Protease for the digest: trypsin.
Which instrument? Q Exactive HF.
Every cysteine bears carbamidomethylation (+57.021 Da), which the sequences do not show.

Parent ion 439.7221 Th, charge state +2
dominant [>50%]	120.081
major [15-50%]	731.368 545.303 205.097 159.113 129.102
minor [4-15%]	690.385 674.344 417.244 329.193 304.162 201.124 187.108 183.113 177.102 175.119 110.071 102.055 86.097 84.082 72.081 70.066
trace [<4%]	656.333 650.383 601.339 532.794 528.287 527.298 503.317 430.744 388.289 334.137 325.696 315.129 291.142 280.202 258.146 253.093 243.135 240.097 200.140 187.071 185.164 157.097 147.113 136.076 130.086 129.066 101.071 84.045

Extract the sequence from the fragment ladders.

The uncharged mass of the precursor at m/z 439.7221 (2+) is 877.430 Da.

y fragments, read from the C-terminus, starting with one water and one proton (19.018):
y1 175.119: +156.101 = R
y2 304.162: +129.043 = E
y3 417.244: +113.082 = L/I
y4 545.303: +128.059 = Q
y5 674.344: +129.041 = E
y6 731.368: +57.024 = G
The whole peptide (MH+) lies 147.07 above the last y ion, matching F

Here is the b series, read from the N-terminus and starting from a proton (1.007):
b2 205.097: +204.090 = a gap that could be F + G
b3 334.137: +129.040 = E

The match is the peptide FGEQIER. Its calculated mass is 877.429 Da. The mass differences alone cannot distinguish L from I.

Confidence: firm, 99%
Peak labels: 120.08 immonium F, 731.37 y6, 205.10 b2, 545.30 y4, 86.10 immonium L/I, 175.12 y1, 417.24 y3, 674.34 y5, 177.10 a2, 304.16 y2, 102.06 immonium E, 187.07 GE internal, 84.05 immonium E-H2O, 334.14 b3, 315.13 GEQ internal, 101.07 immonium Q, 243.14 IE internal, 527.30 y4-H2O, 656.33 y5-H2O